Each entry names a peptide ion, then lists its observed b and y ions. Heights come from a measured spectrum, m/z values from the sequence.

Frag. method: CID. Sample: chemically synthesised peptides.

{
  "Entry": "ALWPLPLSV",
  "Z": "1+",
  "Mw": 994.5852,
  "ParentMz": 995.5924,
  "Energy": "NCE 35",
  "MZ": [625.39,415.26,811.47,878.51,791.48,581.34,371.21,468.26,528.34,678.40,924.56],
  "int": [1000,440,380,350,220,210,40,30,30,20,10],
  "label": ["y6","y4","y7","b8","b7","b5","b3","b4","y5","b6","y8"]
}

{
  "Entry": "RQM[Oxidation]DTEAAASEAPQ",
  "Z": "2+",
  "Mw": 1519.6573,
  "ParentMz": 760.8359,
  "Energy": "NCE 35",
  "MZ": [1277.54,244.13,990.43,1206.51,744.35,639.27,919.39,531.24,315.17,687.80,1077.46,602.28,673.32,848.36,603.76,777.32,444.21,460.20,495.72,648.28,547.23,539.24,873.39],
  "int": [1000,340,270,250,160,150,140,130,120,120,80,70,70,70,60,50,40,30,30,30,20,10,10],
  "label": ["b12","y2","b9","b11","y8","b12(2+)","b8","y5","y3","b13(2+)","b10","y6","y7","b7","b11(2+)","b6","y4","b8(2+)","b9(2+)","b5","b4","b10(2+)","y9"]
}

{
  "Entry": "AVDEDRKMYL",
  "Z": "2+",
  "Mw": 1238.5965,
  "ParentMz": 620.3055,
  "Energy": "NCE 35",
  "MZ": [554.30,535.25,710.40,295.17,945.45,814.41,1069.50,584.79,473.23,477.74,825.43,530.21,286.14,954.47,415.18,686.31,355.70,426.21,407.71,413.22],
  "int": [1000,738,446,369,354,338,323,308,277,261,246,200,108,92,62,62,46,46,31,31],
  "label": ["y4","y8(2+)","y5","y2","b8","b7","y8","y9(2+)","b8(2+)","y7(2+)","y6","b5","b3","y7","b4","b6","y5(2+)","y3","b7(2+)","y6(2+)"]
}

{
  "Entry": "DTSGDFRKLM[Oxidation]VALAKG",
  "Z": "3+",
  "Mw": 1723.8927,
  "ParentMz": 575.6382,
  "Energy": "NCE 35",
  "MZ": [754.92,761.39,625.38,711.40,558.36,705.40,725.87,476.16,669.33,510.76,459.29,682.89,217.08,551.84,633.81,388.26,409.74,454.22,907.43,204.13,623.23,779.33,818.48,946.58,275.17,361.14,473.79,584.28,805.44,825.44,1020.51],
  "int": [1000,593,395,370,259,173,136,123,111,99,86,86,74,74,62,49,49,49,49,37,37,37,37,37,25,25,25,25,25,25,25],
  "label": ["y14(2+)","b14(2+)","y11(2+)","y13(2+)","y6","y7","b13(2+)","b5","b12(2+)","b9(2+)","y5","y12(2+)","b2","y10(2+)","b11(2+)","y4","y8(2+)","b8(2+)","b8","y2","b6","b7","y8","y9","y3","b4","y9(2+)","b10(2+)","y15(2+)","b15(2+)","b9"]
}

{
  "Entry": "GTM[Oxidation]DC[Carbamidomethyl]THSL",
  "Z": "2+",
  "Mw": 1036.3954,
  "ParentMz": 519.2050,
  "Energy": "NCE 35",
  "MZ": [440.17,732.30,457.24,879.33,453.66,617.27,356.19,581.17,819.28,219.13,490.69,421.14,306.11,682.22,159.08,410.14],
  "int": [1000,370,210,210,160,130,100,100,80,70,70,40,30,30,20,10],
  "label": ["y7(2+)","y6","y4","y7","b8(2+)","y5","y3","b5","b7","y2","y8(2+)","b4","b3","b6","b2","b7(2+)"]
}

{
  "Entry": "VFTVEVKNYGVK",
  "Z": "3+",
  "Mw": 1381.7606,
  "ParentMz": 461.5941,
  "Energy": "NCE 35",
  "MZ": [568.82,569.30,404.24,642.35,247.14,518.30,348.19,447.26,468.76,576.30,580.31,618.83,354.71],
  "int": [1000,750,340,300,120,70,20,20,20,20,20,20,10],
  "label": ["y10(2+)","b10(2+)","y7(2+)","y11(2+)","b2","y9(2+)","b3","b4","y8(2+)","b5","y5","b11(2+)","y6(2+)"]
}

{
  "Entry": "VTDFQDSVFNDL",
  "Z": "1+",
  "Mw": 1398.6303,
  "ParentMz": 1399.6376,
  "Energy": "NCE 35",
  "MZ": [892.40,1268.54,1039.47,1153.52,706.30,793.34,607.31,937.43,1084.49,809.37,591.28,694.34,1199.52,508.24,463.22,1300.57],
  "int": [1000,930,470,410,240,210,200,150,120,90,80,80,70,40,30,20],
  "label": ["b8","b11","b9","b10","b6","b7","y5","y8","y9","y7","b5","y6","y10","y4","b4","y11"]
}

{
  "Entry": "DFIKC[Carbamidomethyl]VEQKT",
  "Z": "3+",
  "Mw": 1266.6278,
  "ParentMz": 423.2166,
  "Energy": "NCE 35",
  "MZ": [503.27,504.28,263.10,446.73,376.19,505.26,382.19,664.31,302.67,574.79,604.33,763.38,764.36],
  "int": [1000,610,230,230,120,100,20,20,10,10,10,10,10],
  "label": ["y8(2+)","b4","b2","y7(2+)","b3","y4","b6(2+)","b5","y5(2+)","b9(2+)","y5","b6","y6"]
}

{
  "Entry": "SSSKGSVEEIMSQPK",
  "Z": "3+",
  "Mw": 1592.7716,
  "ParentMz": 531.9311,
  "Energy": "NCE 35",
  "MZ": [590.30,459.26,502.75,568.27,675.81,891.41,710.36,372.22,703.38,446.21,244.17,352.19,666.85,447.22,611.78,633.32,390.20,481.24,602.80,762.36,381.69,1004.49,295.65,832.42,724.34,416.72,175.07,317.16,262.10,574.29,753.88,961.47,230.13],
  "int": [1000,650,540,410,390,360,280,220,220,200,170,160,150,140,140,120,110,110,100,100,90,90,80,80,60,50,40,30,20,20,20,20,10],
  "label": ["y5","y4","b10(2+)","b11(2+)","b13(2+)","b9","y13(2+)","y3","y6","b9(2+)","y2","y6(2+)","y12(2+)","b5","b12(2+)","b7","b4","y8(2+)","y11(2+)","b8","b8(2+)","b10","y5(2+)","y7","b14(2+)","y7(2+)","b2","b7(2+)","b3","y10(2+)","y14(2+)","y8","y4(2+)"]
}

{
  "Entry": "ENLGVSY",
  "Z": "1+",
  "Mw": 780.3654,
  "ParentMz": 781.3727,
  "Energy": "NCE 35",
  "MZ": [513.27,600.30,538.29,357.18,414.20,269.11,425.20,368.18,244.09],
  "int": [1000,410,280,70,60,50,50,40,30],
  "label": ["b5","b6","y5","b3","b4","y2","y4","y3","b2"]
}

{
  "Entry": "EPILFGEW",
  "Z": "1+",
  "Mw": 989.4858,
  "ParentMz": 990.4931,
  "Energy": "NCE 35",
  "MZ": [786.40,651.31,600.34,538.23,657.36,334.14,453.27,764.40,391.16,861.45,340.19],
  "int": [1000,488,325,250,175,112,112,50,25,25,12],
  "label": ["b7","y5","b5","y4","b6","y2","b4","y6","y3","y7","b3"]
}